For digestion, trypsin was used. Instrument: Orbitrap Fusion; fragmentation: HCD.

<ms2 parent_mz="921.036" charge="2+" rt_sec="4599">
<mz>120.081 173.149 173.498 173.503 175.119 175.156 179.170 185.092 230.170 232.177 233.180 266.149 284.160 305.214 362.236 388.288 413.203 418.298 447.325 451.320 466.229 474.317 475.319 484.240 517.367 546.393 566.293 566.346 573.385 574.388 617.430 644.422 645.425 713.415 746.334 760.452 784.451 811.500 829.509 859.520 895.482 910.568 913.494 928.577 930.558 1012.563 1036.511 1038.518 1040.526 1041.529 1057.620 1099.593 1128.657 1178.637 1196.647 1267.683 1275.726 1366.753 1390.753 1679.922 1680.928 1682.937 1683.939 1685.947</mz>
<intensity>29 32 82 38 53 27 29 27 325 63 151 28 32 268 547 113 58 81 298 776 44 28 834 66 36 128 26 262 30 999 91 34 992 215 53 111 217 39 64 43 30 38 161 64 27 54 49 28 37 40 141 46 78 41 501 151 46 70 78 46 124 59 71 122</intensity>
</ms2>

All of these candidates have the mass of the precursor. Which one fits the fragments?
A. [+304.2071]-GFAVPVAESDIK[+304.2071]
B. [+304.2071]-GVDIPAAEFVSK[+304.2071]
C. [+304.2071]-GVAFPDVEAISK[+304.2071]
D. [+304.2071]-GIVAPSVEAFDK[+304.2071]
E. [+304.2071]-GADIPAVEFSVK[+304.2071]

Choice D, [+304.2071]-GIVAPSVEAFDK[+304.2071]. Matched b and y ions by option: 3 for A, 3 for B, 3 for C, 20 for D and 3 for E.

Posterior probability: 0.99
Marked peaks:
120.081	imm. F
185.092	int PS
266.149	int PSV-H2O
284.160	int PSV
305.214	cleaved tag
362.236	b1
413.203	int PSVE
447.325	a2
451.320	y1
475.319	b2
484.240	int PSVEA
546.393	a3
566.346	y2
574.388	b3
617.430	a4
645.425	b4
713.415	y3
784.451	y4
811.500	b6-H2O
829.509	b6
895.482	y5-H2O
910.568	b7-H2O
913.494	y5
928.577	b7
1012.563	y6
1057.620	b8
1099.593	y7
1128.657	b9
1178.637	y8-H2O
1196.647	y8
1267.683	y9
1275.726	b10
1366.753	y10
1390.753	b11